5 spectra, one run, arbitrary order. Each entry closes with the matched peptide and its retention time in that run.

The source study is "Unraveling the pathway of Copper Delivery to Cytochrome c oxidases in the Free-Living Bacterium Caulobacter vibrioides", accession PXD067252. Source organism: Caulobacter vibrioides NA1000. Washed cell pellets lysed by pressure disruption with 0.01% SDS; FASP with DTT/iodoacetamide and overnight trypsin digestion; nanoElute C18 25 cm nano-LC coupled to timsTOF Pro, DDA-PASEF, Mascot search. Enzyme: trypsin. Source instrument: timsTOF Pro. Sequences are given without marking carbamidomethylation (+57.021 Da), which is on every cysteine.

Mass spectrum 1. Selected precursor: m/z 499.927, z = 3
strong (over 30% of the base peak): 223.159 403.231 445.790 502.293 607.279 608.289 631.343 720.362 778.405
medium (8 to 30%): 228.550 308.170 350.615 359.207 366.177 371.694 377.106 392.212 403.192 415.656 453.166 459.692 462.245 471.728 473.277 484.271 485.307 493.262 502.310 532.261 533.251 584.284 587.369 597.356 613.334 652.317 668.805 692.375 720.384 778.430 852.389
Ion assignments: 403.231 -> y3, 502.293 -> y4, 631.343 -> y5, 778.405 -> y6, 366.177 -> b3, 607.279 -> b6, 720.362 -> b7, 613.334 -> y5-H2O, 532.261 -> b5-H2O, 223.159 -> a2
Candidates:
  HIDPSGLFEVLDR (prob. 0.99)
tR = 42.6 min

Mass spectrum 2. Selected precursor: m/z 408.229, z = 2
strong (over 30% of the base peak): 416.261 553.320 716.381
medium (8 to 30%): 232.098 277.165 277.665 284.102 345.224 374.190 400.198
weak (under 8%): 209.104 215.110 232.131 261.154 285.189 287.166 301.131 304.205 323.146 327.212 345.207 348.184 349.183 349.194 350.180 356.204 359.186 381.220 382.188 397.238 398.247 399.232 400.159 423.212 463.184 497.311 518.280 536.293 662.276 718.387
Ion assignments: 345.224 -> y3, 416.261 -> y4, 553.320 -> y5, 277.165 -> y5^2, 716.381 -> y6, 400.198 -> b3, 215.110 -> y2-NH3, 327.212 -> y3-H2O, 536.293 -> y5-NH3, 350.180 -> y6-NH3^2, 382.188 -> b3-H2O, 209.104 -> internal HA, 301.131 -> internal YH
Candidates:
  VYHALGR (prob. 0.99)
tR = 15.3 min

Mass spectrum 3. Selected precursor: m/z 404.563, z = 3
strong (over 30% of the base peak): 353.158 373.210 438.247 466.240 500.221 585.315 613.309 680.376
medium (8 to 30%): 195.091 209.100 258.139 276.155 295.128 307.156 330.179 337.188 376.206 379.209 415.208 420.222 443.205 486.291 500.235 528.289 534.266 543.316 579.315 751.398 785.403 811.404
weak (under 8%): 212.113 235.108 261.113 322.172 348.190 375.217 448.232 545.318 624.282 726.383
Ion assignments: 276.155 -> y2, 373.210 -> y3, 486.291 -> y4, 543.316 -> y5, 680.376 -> y6, 751.398 -> y7, 376.206 -> y7^2, 726.383 -> b7, 330.179 -> internal LFS-H2O, 348.190 -> internal LFS, 353.158 -> internal SAHG, 379.209 -> internal AHGL, 443.205 -> internal FSAH
Candidates:
  LLFSAHGLPEK (prob. 0.99)
tR = 32.5 min

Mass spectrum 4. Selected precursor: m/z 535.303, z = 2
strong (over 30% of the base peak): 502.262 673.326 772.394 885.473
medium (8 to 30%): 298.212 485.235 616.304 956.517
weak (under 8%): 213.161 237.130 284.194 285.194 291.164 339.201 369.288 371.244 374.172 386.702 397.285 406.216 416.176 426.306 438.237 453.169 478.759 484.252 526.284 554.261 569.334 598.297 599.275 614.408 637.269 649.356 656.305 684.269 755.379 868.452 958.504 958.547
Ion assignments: 291.164 -> y3, 502.262 -> y5, 616.304 -> y6, 673.326 -> y7, 772.394 -> y8, 386.702 -> y8^2, 885.473 -> y9, 956.517 -> y10, 478.759 -> y10^2, 298.212 -> b3, 397.285 -> b4, 484.252 -> y5-H2O, 485.235 -> y5-NH3, 598.297 -> y6-H2O, 599.275 -> y6-NH3, 656.305 -> y7-NH3, 755.379 -> y8-NH3, 868.452 -> y9-NH3, 369.288 -> a4, 213.161 -> internal LV, 284.194 -> internal ALV
Candidates:
  IALVGNPNSGK (prob. 0.99)
tR = 24.9 min

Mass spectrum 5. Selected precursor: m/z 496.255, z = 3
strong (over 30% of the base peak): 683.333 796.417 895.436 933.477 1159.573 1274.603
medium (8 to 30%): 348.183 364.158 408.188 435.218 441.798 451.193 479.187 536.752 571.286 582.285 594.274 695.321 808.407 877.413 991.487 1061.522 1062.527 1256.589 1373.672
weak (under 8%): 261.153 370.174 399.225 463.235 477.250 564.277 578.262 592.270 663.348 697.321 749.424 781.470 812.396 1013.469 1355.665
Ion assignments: 261.153 -> y3, 348.183 -> y4, 435.218 -> y5, 582.285 -> y6, 683.333 -> y7, 796.417 -> y8, 933.477 -> y9, 1062.527 -> y10, 1159.573 -> y11, 1274.603 -> y12, 1373.672 -> y13, 564.277 -> y6-H2O, 571.286 -> y11-H2O^2, 1256.589 -> y12-H2O, 1355.665 -> y13-H2O, 364.158 -> internal PEH, 479.187 -> internal DPEH
Candidates:
  LVDPEHLTFSSGGK (prob. 0.99)
tR = 32.5 min